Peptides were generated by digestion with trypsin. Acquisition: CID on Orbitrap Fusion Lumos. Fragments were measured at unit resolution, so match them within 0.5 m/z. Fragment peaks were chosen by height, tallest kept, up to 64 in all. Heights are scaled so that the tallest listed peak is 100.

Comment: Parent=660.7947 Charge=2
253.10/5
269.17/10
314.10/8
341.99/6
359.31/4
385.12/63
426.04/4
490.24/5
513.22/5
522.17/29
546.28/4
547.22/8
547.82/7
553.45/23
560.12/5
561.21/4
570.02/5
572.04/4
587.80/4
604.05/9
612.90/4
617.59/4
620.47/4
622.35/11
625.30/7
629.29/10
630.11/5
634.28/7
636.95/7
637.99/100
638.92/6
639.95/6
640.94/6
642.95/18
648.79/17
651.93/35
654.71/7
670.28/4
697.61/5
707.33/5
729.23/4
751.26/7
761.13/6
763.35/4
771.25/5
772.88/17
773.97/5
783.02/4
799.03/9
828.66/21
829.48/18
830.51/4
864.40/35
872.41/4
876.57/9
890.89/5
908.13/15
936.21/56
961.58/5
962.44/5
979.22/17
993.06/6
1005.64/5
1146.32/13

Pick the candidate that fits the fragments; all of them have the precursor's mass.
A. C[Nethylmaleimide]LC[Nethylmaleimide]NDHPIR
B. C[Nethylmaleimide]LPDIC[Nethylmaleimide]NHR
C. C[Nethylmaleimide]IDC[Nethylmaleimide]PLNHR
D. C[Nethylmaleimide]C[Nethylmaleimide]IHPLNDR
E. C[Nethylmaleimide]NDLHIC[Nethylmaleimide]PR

Selected: A, C[Nethylmaleimide]LC[Nethylmaleimide]NDHPIR. Matching b and y ions: 12 for A, 7 for B, 7 for C, 6 for D and 4 for E.

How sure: near certain
Peak identities:
385.12 → y3 +PIR
522.17 → y4 +H
751.26 → y6 +ND
979.22 → y7 +C[Nethylmaleimide]
490.24 → y7²⁺
341.99 → b2 +C[Nethylmaleimide]L
570.02 → b3 +C[Nethylmaleimide]
799.03 → b5 +ND
936.21 → b6 +H
1146.32 → b8 +PI
314.10 → a2
651.93 → p-H2O²⁺